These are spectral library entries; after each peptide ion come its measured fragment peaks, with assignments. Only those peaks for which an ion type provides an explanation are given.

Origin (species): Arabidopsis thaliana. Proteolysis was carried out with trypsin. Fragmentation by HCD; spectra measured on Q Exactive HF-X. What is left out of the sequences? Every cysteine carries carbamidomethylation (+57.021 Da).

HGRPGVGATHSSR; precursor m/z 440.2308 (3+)
110.071 100.0 immonium H
112.087 2.1 immonium R-NH3
155.081 1.7 int PG
158.093 1.5 y1-NH3
175.119 7.1 y1
195.088 2.0 b2
214.130 1.9 int GR
234.618 1.9 y4-H2O++
243.624 8.0 y4++
253.135 1.4 b5++
262.150 2.0 y2
294.148 3.9 y5++
331.179 4.3 b7++
349.182 12.1 y3
351.190 1.7 b3
358.177 2.0 y7++
366.698 3.4 b8++
408.216 2.4 b9-H2O++
417.221 2.5 b9++
434.225 5.1 precursor-H2O+++
434.557 7.4 precursor-NH3+++
484.748 3.1 y10++
486.242 10.6 y4
488.235 2.0 b5-NH3
569.284 1.4 y5-H2O
582.303 2.5 y12-H2O++
587.291 5.0 y5
591.310 20.6 y12++
658.323 1.4 y6
661.353 2.4 b7
704.396 1.7 a8
715.349 4.8 y7
732.394 2.1 b8
805.440 1.8 a9
815.425 2.7 b9-H2O
833.444 1.4 b9
968.486 2.1 y10
Match confidence: 99%

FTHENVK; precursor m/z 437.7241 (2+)
102.055 12.6 immonium E
110.072 100.0 immonium H
120.081 30.4 immonium F
129.102 21.5 y1-H2O
130.086 10.2 y1-NH3
147.113 11.1 y1
221.127 8.2 a2
313.666 15.6 y5++
360.223 4.5 y3
364.190 7.5 y6++
381.150 4.1 int HEN
480.218 4.7 int HENV
482.200 3.6 int THEN
489.268 7.3 y4
626.321 6.9 y5
727.372 3.9 y6
Match confidence: 99%